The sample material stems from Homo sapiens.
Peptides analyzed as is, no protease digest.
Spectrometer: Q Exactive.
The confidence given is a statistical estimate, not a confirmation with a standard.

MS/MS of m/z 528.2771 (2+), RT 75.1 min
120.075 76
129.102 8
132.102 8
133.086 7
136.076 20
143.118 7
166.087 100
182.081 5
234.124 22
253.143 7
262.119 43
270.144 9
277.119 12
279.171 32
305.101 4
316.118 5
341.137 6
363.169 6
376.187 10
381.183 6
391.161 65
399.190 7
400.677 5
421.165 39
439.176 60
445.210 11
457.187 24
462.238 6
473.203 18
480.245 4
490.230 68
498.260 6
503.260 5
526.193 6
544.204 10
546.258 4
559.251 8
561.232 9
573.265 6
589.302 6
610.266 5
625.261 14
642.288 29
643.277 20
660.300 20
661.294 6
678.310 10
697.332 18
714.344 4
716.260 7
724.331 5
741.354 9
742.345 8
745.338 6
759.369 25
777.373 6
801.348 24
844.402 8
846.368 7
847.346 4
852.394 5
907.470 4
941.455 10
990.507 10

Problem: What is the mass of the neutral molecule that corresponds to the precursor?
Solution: The calculation (m/z − 1.00728) × 2 returns 1054.540 Da.

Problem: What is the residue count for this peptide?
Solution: 9 residues long.

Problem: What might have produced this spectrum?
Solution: NFEVSTVIF - 99%

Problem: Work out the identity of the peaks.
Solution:
166.087	y1 +F
279.171	y2 +I
262.119	b2 +NF
391.161	b3 +E
490.230	b4 +V
678.310	b6 +ST
777.373	b7 +V
473.203	b4-NH3
559.251	b5-H2O
660.300	b6-H2O
759.369	b7-H2O
234.124	a2
363.169	a3
462.238	a4
277.119	FE internal
376.187	FEV internal

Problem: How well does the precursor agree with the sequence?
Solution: The calculated m/z equals 528.2740; accordingly, the error equals +5.8 ppm.

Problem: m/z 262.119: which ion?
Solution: The ion observed at m/z 262.119 is b2. It represents the first 2 residues (NF), charge 1+.